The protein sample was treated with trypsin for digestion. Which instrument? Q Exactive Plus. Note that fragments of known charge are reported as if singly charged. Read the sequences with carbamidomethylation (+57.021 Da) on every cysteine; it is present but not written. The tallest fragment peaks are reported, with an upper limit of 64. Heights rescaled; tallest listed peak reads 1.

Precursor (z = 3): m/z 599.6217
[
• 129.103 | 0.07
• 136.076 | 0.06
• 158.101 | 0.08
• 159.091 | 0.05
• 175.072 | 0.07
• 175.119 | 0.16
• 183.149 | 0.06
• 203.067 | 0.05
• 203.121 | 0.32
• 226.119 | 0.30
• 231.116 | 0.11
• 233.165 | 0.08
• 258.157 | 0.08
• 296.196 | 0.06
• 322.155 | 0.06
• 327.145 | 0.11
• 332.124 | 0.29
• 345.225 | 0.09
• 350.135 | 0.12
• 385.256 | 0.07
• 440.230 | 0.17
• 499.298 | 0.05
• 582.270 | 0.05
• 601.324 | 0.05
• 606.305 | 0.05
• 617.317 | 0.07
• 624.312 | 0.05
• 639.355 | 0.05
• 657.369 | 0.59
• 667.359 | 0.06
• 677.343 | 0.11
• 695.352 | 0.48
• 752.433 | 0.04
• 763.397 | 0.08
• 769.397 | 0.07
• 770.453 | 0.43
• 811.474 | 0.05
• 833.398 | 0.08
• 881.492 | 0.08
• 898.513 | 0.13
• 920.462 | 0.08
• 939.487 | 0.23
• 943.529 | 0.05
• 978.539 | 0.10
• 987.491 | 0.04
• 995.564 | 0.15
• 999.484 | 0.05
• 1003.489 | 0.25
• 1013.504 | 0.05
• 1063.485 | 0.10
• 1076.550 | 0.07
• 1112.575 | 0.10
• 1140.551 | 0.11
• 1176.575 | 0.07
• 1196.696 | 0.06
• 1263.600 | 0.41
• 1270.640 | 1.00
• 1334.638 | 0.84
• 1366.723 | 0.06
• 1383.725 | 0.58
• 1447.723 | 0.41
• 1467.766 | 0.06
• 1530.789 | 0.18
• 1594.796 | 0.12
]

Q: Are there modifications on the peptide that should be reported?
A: Yes. Present: oxidation on M14.

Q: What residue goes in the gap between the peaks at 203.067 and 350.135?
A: Gap of 147.068 observed, consistent with residue mass 147.068 for phenylalanine (F).

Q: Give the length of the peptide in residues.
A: The peptide is 15 residues long.

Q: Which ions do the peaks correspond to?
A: y1 = 175.119 | y2 = 322.155 | y6 = 833.398 | y8 = 1063.485 | y9 = 1176.575 | y10 = 1263.600 | y11 = 1334.638 | y12 = 1447.723 | y13 = 1594.796 | b2 = 203.067 | b3 = 350.135 | y2-CH4SO = 258.157 | y6-CH4SO = 769.397 | y8-CH4SO = 999.484 | y9-CH4SO = 1112.575 | y11-CH4SO = 1270.640 | y12-CH4SO = 1383.725 | y13-CH4SO = 1530.789 | b3-H2O = 332.124 | a2 = 175.072

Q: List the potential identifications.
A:
- DSFLASLTEPEREM(ox)R [99%]